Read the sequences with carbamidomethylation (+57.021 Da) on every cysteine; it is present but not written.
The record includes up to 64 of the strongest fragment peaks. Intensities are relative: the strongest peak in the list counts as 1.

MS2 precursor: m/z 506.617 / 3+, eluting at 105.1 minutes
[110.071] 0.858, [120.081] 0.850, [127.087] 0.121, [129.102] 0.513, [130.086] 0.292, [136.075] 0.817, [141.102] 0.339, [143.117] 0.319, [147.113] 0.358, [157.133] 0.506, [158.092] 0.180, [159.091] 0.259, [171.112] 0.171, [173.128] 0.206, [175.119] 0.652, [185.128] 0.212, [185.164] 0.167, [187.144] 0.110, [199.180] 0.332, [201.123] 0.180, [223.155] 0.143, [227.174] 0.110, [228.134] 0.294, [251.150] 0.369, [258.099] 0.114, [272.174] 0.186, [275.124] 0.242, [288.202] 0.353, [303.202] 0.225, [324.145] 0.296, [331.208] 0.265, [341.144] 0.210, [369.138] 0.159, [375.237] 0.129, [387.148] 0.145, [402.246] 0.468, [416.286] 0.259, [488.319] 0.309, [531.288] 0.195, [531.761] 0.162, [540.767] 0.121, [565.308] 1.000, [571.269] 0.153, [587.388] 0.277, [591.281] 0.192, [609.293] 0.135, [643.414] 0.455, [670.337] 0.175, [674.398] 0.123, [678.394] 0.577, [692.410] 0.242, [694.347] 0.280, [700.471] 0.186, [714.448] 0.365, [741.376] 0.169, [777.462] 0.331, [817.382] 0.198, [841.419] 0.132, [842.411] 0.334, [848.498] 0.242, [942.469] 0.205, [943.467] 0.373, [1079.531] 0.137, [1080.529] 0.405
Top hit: AIEEQVAVIYAGVR (0.99)
PTMs: none
Formula: C68H112N18O21
Monoisotopic mass: 1516.8249 Da
Share of listed intensity explained: 34%
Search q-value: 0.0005
Protein: ATP synthase F(1) complex subunit alpha, mitochondrial (Atp5f1a, Q03265)
Residues: 480-493
Organism: Mus musculus
Peptide ends: one end was not made by the enzyme
Residues the ladder does not order: A1-I2, E3-Q5, G12-V13
Marked peaks: Y immonium 136.075, a2 157.133, y1-NH3 158.092, y1 175.119, b2 185.128, AGV internal 228.134, y3 331.208, EEQ-H2O internal 369.138, EEQ internal 387.148, y4 402.246, y5 565.308, b5 571.269, b6 670.337, y6 678.394, b7 741.376, y7 777.462, y8 848.498

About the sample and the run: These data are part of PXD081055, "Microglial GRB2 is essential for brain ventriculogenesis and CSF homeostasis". The biological source of the sample is Mus musculus. Proteins were proteolysed with trypsin. The spectra come from Q Exactive Plus, and fragmentation was by HCD.